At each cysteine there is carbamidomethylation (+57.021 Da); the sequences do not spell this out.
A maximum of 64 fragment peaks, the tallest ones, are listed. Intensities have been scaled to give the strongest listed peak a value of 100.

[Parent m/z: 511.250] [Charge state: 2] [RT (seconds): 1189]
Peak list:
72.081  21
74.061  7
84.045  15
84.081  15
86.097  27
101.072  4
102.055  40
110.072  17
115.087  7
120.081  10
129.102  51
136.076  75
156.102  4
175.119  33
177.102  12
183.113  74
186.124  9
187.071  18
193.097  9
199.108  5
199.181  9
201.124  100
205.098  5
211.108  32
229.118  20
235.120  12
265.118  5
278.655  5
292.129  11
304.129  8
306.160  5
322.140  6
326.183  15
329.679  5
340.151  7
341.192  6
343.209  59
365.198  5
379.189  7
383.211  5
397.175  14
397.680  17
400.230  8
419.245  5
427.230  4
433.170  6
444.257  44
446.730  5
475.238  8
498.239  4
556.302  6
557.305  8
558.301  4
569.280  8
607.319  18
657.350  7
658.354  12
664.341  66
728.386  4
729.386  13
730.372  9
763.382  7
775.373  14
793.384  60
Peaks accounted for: 175.12 (y1+); 343.21 (y3+); 444.26 (y4+); 607.32 (y5+); 664.34 (y6+); 793.38 (y7+); 446.73 (y8++); 229.12 (b2+); 326.18 (y3-NH3+); 427.23 (y4-NH3+); 775.37 (y7-H2O+); 211.11 (b2-H2O+); 340.15 (b3-H2O+); 397.18 (b4-H2O+); 102.06 (a1+); 201.12 (a2+); 187.07 (int. EG); 199.11 (int. TP); 265.12 (int. YT); 304.13 (int. GYT-H2O); 322.14 (int. GYT); 72.08 (V immonium); 74.06 (T immonium); 84.05 (E-H2O immonium); 136.08 (Y immonium)
Interpretation: EVEGYTPAR, probability 0.99
PTMs: none
Matched intensity: 61%
Backbone bonds with an ion: 7 of 8
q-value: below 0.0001
From protein: Branched-chain amino acid aminotransferase (FRAAL4661, Q0RGT3)
Measured neutral mass: 1020.485 Da
Probable co-eluting peptide: AGYATHIMR/2 at m/z 510.26, with 292.13 (b3+); 306.16 (y2+); 419.25 (y3+); 556.30 (y4+); 657.35 (y5+); 728.39 (y6+)

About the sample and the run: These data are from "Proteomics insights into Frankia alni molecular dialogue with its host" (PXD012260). Material from Frankia alni ACN14a was analysed. Proteolysis was carried out with trypsin. Spectra from Q Exactive.